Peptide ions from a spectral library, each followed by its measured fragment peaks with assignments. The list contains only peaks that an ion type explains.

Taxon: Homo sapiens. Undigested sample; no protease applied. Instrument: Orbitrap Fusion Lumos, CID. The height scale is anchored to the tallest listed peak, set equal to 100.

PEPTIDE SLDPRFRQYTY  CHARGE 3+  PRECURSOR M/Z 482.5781
173.129,18 "a2"|182.082,2 "y1"|201.124,8 "b2"|316.151,15 "b3"|556.785,2 "y8-H2O++"|565.792,100 "y8++"|
582.303,1 "b9++"|582.804,1 "b9++ 13C"|614.301,1 "y9-H2O++"|623.306,71 "y9++"|632.827,16 "b10++"|679.848,2 "y10++"
Est. probability: 99%

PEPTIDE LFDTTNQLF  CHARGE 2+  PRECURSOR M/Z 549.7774
166.086,20 "y1"|279.170,22 "y2"|407.228,15 "y3"|521.271,31 "y4"|578.280,25 "b5"|692.323,20 "b6"|
820.385,31 "b7"|915.454,8 "b8-H2O"|916.446,10 "b8-NH3"|933.468,100 "b8"
Est. probability: 99%

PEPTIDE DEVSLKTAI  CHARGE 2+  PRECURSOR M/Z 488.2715
217.081,18 "a2"|245.076,55 "b2"|344.144,23 "b3"|413.166,4 "b4-H2O"|413.716,10 "b8-H2O++"|431.177,16 "b4"|
432.281,27 "y4"|526.249,14 "b5-H2O"|544.260,10 "b5"|545.365,19 "y5"|632.397,100 "y6"|731.467,59 "y7"|
826.429,16 "b8-H2O"|844.440,60 "b8"
Est. probability: 99%

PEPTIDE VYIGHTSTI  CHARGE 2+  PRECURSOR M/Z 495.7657
233.150,4 "y2"|235.144,39 "a2"|263.139,28 "b2"|364.700,2 "y7++"|376.223,5 "b3"|421.215,2 "b8-H2O++"|
430.220,3 "b8++"|446.234,1 "y8++"|570.303,5 "b5"|597.300,2 "y6-H2O"|615.310,23 "y6"|671.351,1 "b6"|
710.383,7 "y7-H2O"|728.394,100 "y7"|758.386,6 "b7"|841.426,5 "b8-H2O"|859.433,17 "b8"|891.460,4 "y8"
Est. probability: 99%